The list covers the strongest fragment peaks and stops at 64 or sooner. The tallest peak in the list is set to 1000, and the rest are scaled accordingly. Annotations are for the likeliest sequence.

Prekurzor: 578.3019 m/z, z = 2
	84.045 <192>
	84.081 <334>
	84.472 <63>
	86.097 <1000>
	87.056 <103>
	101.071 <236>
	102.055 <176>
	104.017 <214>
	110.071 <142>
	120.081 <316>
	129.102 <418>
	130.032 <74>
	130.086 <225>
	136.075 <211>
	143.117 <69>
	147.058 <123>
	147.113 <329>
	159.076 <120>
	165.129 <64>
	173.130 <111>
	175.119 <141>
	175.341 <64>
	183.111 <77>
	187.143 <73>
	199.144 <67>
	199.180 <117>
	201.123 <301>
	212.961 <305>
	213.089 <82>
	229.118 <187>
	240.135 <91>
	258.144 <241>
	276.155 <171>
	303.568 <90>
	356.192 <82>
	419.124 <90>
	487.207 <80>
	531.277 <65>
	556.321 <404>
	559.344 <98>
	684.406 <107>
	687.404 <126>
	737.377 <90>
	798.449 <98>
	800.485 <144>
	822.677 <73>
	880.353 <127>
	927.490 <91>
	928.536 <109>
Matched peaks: y1 +R 175.119; y5 556.321; y7 +EI 798.449; y8 +E 927.490; b2 +DL 229.118; b4 +EE 487.207; a2 201.123; immonium E-18 84.045; immonium L/I 86.097; immonium N 87.056; immonium E 102.055
Peptide: DLEEIPANVR (firm, 98%)
Mods: none | Backbone bonds with an ion: 5 of 9 | From protein: Lon protease homolog 2, peroxisomal (LONP2, Q3SX23) | Species: Bos taurus
Probable co-eluting peptide: LNQLQLEGLK (2+, m/z 578.34): y1 147.113; b3 356.192; y5 559.344; y6 687.404; y7 800.485

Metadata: This one is from Bos taurus. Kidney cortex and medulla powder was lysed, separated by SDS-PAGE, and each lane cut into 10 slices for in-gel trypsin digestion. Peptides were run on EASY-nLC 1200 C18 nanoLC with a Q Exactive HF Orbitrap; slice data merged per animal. Sample conditions: strain: German Holstein; material: kidney cortex and medulla; medium: total mixed ration, 15% crude protein. Proteins were digested with trypsin. Recorded on Q Exactive HF.